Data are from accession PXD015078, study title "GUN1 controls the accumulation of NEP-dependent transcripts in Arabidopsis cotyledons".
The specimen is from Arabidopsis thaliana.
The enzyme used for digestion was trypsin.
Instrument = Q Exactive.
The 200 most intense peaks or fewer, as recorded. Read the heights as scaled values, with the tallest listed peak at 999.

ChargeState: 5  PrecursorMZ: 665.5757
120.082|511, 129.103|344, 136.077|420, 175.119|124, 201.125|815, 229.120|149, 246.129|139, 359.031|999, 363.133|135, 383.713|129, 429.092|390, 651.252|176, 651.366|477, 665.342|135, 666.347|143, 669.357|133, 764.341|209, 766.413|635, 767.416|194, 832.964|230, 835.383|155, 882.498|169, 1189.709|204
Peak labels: 175.119 y1 +R; 651.366 y5; 1189.709 y10; 832.964 y14++; 882.498 y15++ +V; 229.120 b2 +DI; 201.125 a2
Candidates: {"DIIQNHLLQVLC[+57.0215]LVAM[+15.9949]EKPISLKPEHIR": 0.60}
Neutral mass: 3322.842 Da